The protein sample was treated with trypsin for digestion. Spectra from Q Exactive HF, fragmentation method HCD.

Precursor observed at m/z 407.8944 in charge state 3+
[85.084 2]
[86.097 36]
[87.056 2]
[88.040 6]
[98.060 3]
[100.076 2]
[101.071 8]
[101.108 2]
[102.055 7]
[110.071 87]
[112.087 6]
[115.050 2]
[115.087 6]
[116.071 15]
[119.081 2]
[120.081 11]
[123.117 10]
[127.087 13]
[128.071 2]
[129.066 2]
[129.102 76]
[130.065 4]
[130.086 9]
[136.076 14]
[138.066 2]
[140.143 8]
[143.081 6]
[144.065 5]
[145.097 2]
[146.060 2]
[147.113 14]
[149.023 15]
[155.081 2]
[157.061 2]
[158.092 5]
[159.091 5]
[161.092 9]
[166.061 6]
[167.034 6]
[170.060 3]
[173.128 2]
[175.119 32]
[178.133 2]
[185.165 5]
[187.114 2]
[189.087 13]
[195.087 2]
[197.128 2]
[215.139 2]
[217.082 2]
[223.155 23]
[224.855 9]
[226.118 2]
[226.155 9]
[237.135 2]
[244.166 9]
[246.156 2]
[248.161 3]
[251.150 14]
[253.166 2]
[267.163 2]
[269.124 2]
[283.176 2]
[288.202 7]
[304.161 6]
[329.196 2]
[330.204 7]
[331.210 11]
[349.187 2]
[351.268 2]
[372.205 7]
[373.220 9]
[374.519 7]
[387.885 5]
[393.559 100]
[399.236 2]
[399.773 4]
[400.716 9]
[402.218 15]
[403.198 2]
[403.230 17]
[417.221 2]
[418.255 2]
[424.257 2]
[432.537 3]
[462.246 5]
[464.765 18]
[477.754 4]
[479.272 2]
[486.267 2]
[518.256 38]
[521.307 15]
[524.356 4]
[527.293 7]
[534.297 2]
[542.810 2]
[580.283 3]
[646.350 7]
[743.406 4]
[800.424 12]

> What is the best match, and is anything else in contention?
HIK(+43.01)GPKDVER (fairly confident, 90%)

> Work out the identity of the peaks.
175.119 = y1, 304.161 = y2, 403.230 = y3, 518.256 = y4, 646.350 = y5, 743.406 = y6, 372.205 = y6^2+, 800.424 = y7, 400.716 = y7^2+, 486.267 = y8^2+, 542.810 = y9^2+, 251.150 = b2, 479.272 = b4, 158.092 = y1-NH3, 477.754 = y8-NH3^2+, 534.297 = y9-NH3^2+, 462.246 = b4-NH3, 223.155 = a2, 402.218 = p-NH3^3+, 283.176 = GPK internal, 86.097 = imm(L/I), 88.040 = imm(D), 101.108 = imm(K), 102.055 = imm(E), 110.071 = imm(H), 112.087 = imm(R-NH3)